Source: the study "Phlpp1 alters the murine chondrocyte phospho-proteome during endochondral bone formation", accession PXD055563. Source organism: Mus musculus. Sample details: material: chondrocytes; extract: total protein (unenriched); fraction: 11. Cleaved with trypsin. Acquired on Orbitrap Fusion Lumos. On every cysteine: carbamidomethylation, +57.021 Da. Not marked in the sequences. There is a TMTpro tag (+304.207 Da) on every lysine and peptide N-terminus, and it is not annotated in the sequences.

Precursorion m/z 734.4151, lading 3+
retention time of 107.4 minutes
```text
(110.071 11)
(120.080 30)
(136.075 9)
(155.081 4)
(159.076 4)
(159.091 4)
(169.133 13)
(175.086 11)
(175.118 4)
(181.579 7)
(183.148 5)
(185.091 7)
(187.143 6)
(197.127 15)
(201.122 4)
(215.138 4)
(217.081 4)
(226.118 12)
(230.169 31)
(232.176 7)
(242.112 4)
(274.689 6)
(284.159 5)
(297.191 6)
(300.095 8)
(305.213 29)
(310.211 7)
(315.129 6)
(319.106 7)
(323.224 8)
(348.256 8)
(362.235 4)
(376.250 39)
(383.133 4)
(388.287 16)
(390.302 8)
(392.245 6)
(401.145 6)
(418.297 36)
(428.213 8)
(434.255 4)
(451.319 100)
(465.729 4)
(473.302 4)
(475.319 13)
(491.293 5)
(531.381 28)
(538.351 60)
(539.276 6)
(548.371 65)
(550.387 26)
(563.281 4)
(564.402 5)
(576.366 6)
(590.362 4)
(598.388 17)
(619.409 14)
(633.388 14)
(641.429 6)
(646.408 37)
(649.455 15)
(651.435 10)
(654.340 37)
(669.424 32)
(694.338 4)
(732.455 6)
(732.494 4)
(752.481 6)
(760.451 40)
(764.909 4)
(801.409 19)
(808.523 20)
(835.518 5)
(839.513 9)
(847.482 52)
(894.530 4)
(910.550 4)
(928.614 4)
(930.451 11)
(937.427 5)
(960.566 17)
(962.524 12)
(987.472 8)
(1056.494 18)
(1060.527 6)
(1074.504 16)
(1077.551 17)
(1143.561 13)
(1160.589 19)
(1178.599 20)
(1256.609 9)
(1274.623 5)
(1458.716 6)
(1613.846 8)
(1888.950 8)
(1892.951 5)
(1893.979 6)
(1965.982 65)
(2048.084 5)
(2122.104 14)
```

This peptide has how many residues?
Residues: 14.

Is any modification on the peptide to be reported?
Yes, it has oxidation on W5.

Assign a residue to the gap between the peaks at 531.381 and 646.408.
Taking the difference yields 115.027, in agreement with aspartate (D), residue mass 115.027.

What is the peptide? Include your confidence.
LLDNW(ox)DTLASTLSK (90%)

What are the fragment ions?
451.32 → y1
538.35 → y2
760.45 → b4
646.41 → b3
418.30 → b1
305.21 → cleaved tag
531.38 → b2
1178.60 → b7
1160.59 → b7-H2O
1077.55 → b6
962.52 → b5
651.44 → y3
839.51 → y5
390.30 → a1
732.46 → a4
1060.53 → b6-NH3
752.48 → y4
910.55 → y6
159.09 → W immonium

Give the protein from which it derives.
Apolipoprotein A-I (APOA1, P15497, Bos taurus), residues 69 to 82.

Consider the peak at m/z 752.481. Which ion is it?
m/z 752.481 is labelled y4, which refers to the last 4 residues (TLSK), charge 1+.

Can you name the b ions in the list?
b1, b2, b3, b4, b5, b6 and b7.